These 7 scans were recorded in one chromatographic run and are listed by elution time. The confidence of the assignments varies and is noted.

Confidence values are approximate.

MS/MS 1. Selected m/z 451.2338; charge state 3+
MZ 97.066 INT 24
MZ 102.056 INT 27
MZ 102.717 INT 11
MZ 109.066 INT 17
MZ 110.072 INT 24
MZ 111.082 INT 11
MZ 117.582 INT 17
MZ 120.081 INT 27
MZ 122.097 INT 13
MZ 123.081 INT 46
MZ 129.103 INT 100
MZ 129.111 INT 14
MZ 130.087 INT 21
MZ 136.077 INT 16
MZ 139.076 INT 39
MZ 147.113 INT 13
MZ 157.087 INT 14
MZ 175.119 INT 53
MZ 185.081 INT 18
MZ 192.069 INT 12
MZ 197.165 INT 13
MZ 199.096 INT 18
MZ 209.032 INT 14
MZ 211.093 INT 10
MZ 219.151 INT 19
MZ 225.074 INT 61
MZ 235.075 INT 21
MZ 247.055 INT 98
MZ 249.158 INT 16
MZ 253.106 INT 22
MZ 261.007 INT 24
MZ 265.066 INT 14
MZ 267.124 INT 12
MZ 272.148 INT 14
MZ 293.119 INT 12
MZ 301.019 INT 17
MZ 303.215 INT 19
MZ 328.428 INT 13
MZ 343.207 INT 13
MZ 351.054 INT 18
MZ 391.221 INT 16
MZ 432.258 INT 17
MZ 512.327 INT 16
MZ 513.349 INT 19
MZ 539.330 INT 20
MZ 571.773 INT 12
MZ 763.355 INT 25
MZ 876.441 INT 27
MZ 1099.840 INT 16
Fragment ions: Imm-E at 102.056 | y1 at 175.119 | y4-H2O²⁺ at 272.148 | y2 at 303.215 | y3 at 432.258 | y6 at 763.355 | y7 at 876.441
Possible sequences:
- KSM(ox)ILSDEEKR	leaning, 70%

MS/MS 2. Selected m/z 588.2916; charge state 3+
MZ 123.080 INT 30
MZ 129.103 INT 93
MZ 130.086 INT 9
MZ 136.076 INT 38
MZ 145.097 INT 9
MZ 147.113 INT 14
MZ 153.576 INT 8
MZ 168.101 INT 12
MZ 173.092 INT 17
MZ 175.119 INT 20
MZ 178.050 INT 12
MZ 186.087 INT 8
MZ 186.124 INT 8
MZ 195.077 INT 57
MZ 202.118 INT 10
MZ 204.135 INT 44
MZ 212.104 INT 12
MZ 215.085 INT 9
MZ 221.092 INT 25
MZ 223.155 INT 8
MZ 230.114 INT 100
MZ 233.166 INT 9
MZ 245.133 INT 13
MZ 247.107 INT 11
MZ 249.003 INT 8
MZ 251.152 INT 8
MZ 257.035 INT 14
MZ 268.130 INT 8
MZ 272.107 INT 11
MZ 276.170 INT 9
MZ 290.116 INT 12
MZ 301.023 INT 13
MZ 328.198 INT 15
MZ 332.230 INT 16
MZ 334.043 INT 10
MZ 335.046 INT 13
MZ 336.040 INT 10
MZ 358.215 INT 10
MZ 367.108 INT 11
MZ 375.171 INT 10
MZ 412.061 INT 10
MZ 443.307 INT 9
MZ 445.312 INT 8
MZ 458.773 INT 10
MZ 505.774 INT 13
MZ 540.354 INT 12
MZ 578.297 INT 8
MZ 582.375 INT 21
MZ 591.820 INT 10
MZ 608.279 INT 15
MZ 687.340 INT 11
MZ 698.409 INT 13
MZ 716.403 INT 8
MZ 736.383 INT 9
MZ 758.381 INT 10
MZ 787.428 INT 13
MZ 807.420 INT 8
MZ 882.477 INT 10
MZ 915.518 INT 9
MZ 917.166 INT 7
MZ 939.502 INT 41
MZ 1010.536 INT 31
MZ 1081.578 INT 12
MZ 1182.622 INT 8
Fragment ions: y1-H2O at 129.103 | y1-NH3 at 130.086 | Imm-Y at 136.076 | y1 at 147.113 | internal-AGG at 186.087 | y2-H2O at 186.124 | a2 at 202.118 | y2 at 204.135 | b2-H2O at 212.104 | b2 at 230.114 | internal-GMT-H2O at 272.107 | internal-GMT at 290.116 | y3 at 332.230 | b3-H2O at 375.171 | y4 at 445.312 | y10²⁺ at 505.774 | y5 at 582.375 | y12²⁺ at 591.820 | y15-H2O²⁺ at 758.381 | y8 at 882.477 | y9 at 939.502 | y10 at 1010.536 | y11 at 1081.578 | y12 at 1182.622
Possible sequences:
- TQYGMTAAGGQDHLKGK	confident, 99%

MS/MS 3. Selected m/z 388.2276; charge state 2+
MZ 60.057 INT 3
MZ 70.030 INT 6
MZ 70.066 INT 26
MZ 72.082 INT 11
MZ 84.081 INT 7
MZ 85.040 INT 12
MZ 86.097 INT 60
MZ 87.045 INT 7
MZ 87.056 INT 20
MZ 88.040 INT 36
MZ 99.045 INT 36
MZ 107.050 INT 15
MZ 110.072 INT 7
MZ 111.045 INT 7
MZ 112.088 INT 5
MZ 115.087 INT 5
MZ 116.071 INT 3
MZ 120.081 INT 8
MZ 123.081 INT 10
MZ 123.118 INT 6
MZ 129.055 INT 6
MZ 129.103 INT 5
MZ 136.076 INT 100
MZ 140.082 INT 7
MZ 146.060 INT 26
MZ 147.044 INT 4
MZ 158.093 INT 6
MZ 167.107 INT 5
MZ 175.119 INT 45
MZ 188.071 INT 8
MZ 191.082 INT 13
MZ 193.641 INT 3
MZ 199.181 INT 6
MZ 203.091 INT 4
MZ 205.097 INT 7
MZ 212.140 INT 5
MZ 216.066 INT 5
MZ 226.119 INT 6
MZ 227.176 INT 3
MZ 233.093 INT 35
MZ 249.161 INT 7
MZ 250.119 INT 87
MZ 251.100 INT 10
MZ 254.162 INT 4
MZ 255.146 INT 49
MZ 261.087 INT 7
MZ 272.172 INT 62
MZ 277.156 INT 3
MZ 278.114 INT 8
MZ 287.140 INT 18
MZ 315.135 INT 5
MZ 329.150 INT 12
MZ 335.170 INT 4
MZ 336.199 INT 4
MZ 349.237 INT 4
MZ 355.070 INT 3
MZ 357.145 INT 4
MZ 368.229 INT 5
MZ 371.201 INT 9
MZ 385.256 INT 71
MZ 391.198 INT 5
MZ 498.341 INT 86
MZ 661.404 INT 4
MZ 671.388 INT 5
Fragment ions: -
Possible sequences: no reliable match

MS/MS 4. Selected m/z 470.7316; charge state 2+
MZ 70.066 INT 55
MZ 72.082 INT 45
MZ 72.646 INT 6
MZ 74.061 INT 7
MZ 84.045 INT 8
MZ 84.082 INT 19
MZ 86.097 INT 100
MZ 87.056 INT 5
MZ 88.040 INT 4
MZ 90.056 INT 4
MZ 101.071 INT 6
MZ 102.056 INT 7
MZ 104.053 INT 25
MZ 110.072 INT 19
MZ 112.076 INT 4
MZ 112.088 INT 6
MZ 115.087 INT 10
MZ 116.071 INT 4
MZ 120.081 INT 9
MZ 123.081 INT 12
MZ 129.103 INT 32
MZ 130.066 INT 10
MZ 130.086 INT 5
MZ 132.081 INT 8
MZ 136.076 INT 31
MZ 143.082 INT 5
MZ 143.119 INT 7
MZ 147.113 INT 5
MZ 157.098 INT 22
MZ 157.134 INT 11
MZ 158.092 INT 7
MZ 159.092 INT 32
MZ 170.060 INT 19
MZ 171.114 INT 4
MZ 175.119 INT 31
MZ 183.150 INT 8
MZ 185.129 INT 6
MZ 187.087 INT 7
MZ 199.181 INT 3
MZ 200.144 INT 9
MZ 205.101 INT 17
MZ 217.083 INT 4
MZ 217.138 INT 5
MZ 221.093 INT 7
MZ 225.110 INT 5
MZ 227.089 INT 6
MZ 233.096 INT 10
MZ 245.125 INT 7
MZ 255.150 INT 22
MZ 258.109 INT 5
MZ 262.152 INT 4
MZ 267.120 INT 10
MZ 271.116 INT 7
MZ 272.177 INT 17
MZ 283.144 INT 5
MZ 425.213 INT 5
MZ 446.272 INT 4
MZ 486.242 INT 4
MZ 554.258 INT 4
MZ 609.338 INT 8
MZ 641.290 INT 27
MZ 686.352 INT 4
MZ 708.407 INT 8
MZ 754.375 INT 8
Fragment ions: Imm-E-H2O at 84.045 | Imm-L/I at 86.097 | Imm-E at 102.056 | Imm-R-NH3 at 112.088 | Imm-Y at 136.076 | y1-NH3 at 158.092 | Imm-W at 159.092 | y1 at 175.119 | y2-NH3 at 245.125 | y2 at 262.152 | a2 at 272.177 | y3 at 425.213 | y4 at 554.258 | y5 at 641.290 | y6 at 754.375
Possible sequences:
- WLSEYSR	confident, 99%

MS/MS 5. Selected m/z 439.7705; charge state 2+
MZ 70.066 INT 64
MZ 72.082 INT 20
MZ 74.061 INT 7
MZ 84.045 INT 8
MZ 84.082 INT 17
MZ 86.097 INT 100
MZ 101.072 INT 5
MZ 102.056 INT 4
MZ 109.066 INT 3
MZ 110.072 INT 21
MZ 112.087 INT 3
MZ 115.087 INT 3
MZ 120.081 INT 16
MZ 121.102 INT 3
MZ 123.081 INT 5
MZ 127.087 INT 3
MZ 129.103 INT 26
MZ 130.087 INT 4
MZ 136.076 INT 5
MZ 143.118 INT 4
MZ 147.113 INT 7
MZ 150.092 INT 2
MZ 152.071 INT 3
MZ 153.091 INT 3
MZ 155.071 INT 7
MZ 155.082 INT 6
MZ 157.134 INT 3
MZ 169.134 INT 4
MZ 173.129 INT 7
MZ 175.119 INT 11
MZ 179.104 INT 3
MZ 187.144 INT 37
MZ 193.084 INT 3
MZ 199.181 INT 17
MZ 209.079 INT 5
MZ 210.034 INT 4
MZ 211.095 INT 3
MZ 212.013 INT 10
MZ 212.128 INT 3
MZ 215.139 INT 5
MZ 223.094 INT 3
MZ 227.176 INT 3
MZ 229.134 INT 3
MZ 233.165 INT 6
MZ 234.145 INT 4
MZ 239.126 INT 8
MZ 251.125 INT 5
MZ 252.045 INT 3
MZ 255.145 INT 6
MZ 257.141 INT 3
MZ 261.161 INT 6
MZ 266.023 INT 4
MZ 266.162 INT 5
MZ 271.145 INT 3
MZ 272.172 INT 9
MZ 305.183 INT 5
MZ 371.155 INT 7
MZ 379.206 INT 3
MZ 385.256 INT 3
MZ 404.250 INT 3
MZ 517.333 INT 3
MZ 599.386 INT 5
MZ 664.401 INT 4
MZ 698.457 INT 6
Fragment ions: Imm-V at 72.082 | a1 at 74.061 | Imm-K-NH3 at 84.082 | Imm-L/I at 86.097 | Imm-F at 120.081 | y1-H2O at 129.103 | y1-NH3 at 130.087 | y1 at 147.113 | a2 at 187.144 | b2 at 215.139 | y2 at 234.145 | y3 at 305.183 | y4 at 404.250 | y5 at 517.333 | y6 at 664.401
Possible sequences:
- TLFLVASK	confident, 99%

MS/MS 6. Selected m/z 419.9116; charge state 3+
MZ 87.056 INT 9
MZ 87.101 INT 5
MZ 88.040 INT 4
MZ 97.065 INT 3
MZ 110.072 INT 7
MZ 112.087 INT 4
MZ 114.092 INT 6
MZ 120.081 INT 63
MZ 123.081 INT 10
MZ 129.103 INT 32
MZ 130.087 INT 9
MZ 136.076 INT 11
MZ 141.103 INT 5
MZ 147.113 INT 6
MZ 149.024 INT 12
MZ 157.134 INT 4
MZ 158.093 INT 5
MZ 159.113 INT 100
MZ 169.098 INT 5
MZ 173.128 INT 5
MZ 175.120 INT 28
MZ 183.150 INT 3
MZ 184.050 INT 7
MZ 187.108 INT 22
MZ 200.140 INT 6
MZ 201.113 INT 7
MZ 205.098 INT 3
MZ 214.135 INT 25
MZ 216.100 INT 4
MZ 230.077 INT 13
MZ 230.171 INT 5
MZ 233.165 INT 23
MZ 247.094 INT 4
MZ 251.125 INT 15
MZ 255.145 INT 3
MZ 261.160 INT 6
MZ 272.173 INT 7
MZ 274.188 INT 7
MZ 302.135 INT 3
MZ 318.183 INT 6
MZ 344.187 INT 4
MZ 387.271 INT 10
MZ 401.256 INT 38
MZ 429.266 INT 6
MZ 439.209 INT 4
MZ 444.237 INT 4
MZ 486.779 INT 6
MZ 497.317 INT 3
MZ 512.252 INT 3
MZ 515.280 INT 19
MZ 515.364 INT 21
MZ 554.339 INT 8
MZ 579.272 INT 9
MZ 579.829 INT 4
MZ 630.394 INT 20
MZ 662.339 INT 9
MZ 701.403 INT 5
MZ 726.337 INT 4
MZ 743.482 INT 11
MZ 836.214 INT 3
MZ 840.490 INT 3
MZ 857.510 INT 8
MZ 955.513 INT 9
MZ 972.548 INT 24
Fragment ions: Imm-N at 87.056 | Imm-D at 88.040 | Imm-R-NH3 at 112.087 | y1-NH3 at 158.093 | a2 at 159.113 | b2-H2O at 169.098 | y1 at 175.120 | b2 at 187.108 | y2 at 274.188 | internal-SVD at 302.135 | y3 at 387.271 | y7²⁺ at 429.266 | y8²⁺ at 486.779 | y4 at 515.364 | y10²⁺ at 579.829 | y5 at 630.394 | b7-NH3 at 726.337 | y6 at 743.482 | y7-NH3 at 840.490 | y8 at 972.548
Possible sequences:
- VSVDNLDKLVR	confident, 99%

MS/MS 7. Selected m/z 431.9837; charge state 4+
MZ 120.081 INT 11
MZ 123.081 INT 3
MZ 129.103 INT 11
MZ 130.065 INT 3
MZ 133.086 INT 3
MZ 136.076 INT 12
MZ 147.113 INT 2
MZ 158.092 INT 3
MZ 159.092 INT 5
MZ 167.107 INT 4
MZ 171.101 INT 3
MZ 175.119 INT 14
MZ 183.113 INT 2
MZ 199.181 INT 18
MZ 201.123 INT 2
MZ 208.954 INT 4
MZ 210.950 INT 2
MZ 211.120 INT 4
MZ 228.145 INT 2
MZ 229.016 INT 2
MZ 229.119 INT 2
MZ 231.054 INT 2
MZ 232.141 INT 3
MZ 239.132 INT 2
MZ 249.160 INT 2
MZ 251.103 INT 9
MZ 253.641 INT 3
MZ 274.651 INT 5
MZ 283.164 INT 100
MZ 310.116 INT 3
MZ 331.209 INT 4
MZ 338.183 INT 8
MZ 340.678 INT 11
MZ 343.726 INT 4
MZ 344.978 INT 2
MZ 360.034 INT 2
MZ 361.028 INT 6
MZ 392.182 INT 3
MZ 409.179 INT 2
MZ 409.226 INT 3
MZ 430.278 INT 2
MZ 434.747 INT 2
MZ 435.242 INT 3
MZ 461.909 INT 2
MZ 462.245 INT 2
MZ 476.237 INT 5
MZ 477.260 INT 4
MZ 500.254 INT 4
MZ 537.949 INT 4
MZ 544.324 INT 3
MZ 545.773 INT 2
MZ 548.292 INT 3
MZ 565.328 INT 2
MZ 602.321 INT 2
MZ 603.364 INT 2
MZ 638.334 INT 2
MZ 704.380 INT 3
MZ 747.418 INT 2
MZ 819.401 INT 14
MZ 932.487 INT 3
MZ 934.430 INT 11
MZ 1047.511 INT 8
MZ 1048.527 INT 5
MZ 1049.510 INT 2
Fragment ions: Imm-Y at 136.076 | y1-NH3 at 158.092 | y1 at 175.119 | a2 at 199.181 | internal-LD-CO at 201.123 | internal-AR at 228.145 | internal-LD at 229.119 | y3-NH3²⁺ at 239.132 | y4-NH3²⁺ at 274.651 | y4²⁺ at 283.164 | y2 at 338.183 | y5²⁺ at 340.678 | internal-LDY at 392.182 | y11³⁺ at 461.909 | y11³⁺ 13C at 462.245 | y8²⁺ at 476.237 | y3-NH3 at 477.260 | y12³⁺ at 500.254 | y13³⁺ at 537.949 | y9-NH3²⁺ at 545.773 | y4-NH3 at 548.292 | y10-NH3²⁺ at 602.321
Possible sequences:
- LLDYLRGVDDARYR	confident, 98%

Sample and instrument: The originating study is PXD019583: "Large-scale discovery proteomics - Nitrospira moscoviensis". The origin of the sample is Nitrospira moscoviensis. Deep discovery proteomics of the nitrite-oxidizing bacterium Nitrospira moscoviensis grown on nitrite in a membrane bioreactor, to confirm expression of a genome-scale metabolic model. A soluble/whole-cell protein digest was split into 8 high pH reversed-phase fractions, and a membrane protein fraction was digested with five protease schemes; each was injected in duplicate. Sample details: strain: M-1; genome: NZ_CP011801.1; material: cells; medium: NOB mineral salts medium with nitrite; setting: membrane bioreactor, steady state; extract: membrane protein fraction (DDM solubilised). Proteins were digested with trypsin. Instrument of acquisition: Q Exactive.